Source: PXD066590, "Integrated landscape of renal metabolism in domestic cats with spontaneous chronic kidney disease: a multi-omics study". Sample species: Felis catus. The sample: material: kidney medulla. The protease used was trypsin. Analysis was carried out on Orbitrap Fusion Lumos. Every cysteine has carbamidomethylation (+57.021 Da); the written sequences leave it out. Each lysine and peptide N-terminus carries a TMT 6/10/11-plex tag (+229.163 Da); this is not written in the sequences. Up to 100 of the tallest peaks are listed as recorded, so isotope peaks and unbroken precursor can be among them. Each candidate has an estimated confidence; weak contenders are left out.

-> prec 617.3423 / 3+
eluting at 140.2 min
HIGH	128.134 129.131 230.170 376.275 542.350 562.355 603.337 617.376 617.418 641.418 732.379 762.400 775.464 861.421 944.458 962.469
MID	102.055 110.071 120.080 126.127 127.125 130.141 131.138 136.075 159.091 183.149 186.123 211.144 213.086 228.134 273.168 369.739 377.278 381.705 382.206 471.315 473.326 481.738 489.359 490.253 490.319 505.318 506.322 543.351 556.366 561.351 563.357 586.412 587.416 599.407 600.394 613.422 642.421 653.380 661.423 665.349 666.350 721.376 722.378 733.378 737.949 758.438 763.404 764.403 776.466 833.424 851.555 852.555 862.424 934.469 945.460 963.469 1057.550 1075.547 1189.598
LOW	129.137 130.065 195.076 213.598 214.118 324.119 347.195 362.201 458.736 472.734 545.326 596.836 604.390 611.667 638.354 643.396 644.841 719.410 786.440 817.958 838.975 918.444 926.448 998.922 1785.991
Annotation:
y1	376.275
y2	562.355
y3	661.423
y4	775.464
b2	490.253
b3	603.337
b4	732.379
b5	861.421
b6	962.469
b7	1075.547
b8	1189.598
y2-NH3	545.326
y2-NH3++	273.168
y4-NH3	758.438
b6-H2O	944.458
b7-H2O	1057.550
a5	833.424
a6	934.469
precursor-NH3+++	611.667
internal NV-CO	186.123
internal NV	214.118
internal IN	228.134
Imm-E	102.055
Imm-W	159.091
whole tag	230.170
tag reporter	126.127
tag reporter	127.125
tag reporter	128.134
tag reporter	129.131
tag reporter	129.137
tag reporter	130.141
tag reporter	131.138
y1 isotope	377.278
y2 isotope	563.357
b4 isotope	733.378
y4 isotope	776.466
b5 isotope	862.424
b6-H2O isotope	945.460
b6 isotope	963.469
Possible sequences:
#1 MELEETINVWK, 99%
Modified residues: only the fixed ones | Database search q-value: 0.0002 | Taxon: Felis catus | Stretches of unproven order: M1-E2